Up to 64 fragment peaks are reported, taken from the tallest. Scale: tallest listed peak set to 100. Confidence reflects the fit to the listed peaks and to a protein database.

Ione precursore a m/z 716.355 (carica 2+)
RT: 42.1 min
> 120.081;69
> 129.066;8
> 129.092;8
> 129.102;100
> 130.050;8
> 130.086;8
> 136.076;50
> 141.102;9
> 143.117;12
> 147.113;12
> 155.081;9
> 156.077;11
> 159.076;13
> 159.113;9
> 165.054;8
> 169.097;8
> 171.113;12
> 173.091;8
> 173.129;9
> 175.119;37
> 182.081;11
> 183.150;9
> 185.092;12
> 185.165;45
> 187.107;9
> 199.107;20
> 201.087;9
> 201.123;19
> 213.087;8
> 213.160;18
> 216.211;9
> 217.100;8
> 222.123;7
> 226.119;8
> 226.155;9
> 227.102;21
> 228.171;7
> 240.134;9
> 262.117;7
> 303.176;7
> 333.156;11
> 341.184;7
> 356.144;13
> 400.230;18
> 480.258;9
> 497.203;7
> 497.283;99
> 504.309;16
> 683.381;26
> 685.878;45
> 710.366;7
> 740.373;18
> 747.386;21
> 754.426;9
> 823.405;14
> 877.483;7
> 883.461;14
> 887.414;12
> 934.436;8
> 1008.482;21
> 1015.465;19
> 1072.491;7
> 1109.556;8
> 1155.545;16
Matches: {"LVFGQM[Oxidation]NEPPGAR": "almost certain, 99%"}
Elemental formula: C62H98N18O19S; Calculated mass: 1430.6976 Da; Explained intensity: 38%; Bond coverage: 9 of 12; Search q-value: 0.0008; Neutral mass: 1430.695 Da
Ions assigned:
  175.119 y1
  303.176 y3
  400.230 y4
  497.283 y5
  740.373 y7
  887.414 y8
  1015.465 y9
  1072.491 y10
  213.160 b2
  480.258 y5-17
  823.405 y8-64
  1008.482 y10-64
  185.165 a2
  226.119 PGA internal
  333.156 FGQ internal
  120.081 immonium F

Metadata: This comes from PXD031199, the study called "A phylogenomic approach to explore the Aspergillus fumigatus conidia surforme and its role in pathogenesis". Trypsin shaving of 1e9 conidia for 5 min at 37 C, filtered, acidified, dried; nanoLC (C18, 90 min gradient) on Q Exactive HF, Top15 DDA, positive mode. Sample conditions: material: conidial surface peptides (trypsin shaving); medium: potato dextrose agar. Protein digestion was performed with trypsin. What were the spectra measured on? Q Exactive HF.